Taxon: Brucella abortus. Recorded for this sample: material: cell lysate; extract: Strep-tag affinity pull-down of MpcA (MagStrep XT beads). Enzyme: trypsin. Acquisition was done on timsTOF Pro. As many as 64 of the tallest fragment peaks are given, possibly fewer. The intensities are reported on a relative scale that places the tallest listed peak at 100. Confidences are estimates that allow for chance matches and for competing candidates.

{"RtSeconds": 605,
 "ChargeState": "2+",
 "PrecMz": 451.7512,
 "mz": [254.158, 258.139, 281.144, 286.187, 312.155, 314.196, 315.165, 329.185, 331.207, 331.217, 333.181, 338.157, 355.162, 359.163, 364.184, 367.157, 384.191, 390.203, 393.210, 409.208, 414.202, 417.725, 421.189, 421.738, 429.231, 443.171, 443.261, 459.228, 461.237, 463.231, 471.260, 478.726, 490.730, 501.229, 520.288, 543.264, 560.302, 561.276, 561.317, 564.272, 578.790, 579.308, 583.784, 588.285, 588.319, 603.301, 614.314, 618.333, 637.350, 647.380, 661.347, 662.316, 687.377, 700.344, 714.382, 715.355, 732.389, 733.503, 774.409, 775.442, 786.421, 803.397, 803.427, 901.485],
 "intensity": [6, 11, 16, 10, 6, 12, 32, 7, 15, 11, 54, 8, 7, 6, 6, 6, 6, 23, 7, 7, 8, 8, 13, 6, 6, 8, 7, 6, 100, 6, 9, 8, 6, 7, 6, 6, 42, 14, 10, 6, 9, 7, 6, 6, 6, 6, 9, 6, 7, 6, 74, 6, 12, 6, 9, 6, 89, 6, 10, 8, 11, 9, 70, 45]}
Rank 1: VAATVAGEGK
Probability: 0.99
Molecular formula: C38H67N11O14 | Monoisotopic mass: 901.4869 Da | Error: +1.1 ppm | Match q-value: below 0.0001 | Source protein: Peptidase, M20/M25/M40 family (BruAb1_2012, Q57AM0) | Protein positions: 313-322 | Species: Brucella abortus | Order not shown by the fragments: E8-K10
Explained peaks: y3-18 (315.165), int. TVAG (329.185), y3 (333.181), y4 (390.203), y9-18^2 (393.210), y5 (461.237), y6 (560.302), y7 (661.347), y8-18 (714.382), y8-17 (715.355), y8 (732.389), y9 (803.427)